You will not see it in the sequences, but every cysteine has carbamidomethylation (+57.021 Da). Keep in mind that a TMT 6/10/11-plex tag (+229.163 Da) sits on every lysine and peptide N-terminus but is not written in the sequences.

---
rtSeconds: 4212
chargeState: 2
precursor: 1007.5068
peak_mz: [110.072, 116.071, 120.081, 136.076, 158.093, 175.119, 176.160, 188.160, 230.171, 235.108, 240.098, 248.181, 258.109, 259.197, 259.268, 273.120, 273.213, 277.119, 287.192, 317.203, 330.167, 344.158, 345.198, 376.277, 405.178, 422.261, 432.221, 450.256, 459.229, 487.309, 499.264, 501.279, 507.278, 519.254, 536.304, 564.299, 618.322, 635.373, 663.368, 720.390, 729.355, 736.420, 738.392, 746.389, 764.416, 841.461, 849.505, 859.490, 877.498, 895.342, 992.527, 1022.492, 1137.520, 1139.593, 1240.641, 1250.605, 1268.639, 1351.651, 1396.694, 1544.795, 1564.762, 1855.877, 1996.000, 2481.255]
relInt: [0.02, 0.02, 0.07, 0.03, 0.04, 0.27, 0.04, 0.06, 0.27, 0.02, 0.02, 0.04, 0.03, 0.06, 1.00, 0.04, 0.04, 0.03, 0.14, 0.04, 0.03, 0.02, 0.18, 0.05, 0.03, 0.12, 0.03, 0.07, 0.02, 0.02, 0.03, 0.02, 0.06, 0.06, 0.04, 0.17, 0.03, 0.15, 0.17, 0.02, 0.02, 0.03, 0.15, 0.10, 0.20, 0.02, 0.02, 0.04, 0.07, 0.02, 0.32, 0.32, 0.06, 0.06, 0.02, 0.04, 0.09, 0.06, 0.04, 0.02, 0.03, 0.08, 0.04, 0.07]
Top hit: GYGGVTIDFEQVSAADR, 0.99
Chemical formula: C85[13C]4H137N22[15N]O30 | Theoretical neutral mass: 2013.0006 Da | Precursor mass error: -0.8 ppm | Share of listed intensity explained: 62% | Bond coverage: 14 of 16 | Source protein: Putative sporulation-specific glycosylase YdhD (ydhD, O05495) | Protein positions: 203-219 | Protein's organism: Bacillus subtilis | Residues the ladder does not order: A14-D16
Annotation:
immonium F 120.081
immonium Y 136.076
y1-NH3 158.093
y1 175.119
intact tag 230.171
internal EQ-H2O 240.098
internal EQ 258.109
a1 259.197
y2-NH3 273.120
internal FE 277.119
b1 287.192
internal TID 330.167
y3-NH3 344.158
internal FEQ 405.178
a2 422.261
y4 432.221
b2 450.256
b3 507.278
y5 519.254
a4 536.304
b4 564.299
y6 618.322
a5 635.373
b5 663.368
y7-NH3 729.355
a6 736.420
b6 764.416
a7 849.505
b7-H2O 859.490
b7 877.498
b8 992.527
y9 1022.492
y10 1137.520
b9 1139.593
a10 1240.641
y11 1250.605
b10 1268.639
y12 1351.651
b11 1396.694
y15 1564.762

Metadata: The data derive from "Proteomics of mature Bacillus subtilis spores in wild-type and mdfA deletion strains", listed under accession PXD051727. Sample species: Bacillus subtilis PY79. Sample conditions: strain: PY79; material: mature spores; extract: high pH reversed-phase peptide fraction; fraction: 2. The protease here was trypsin. Analysis was carried out on Orbitrap Fusion.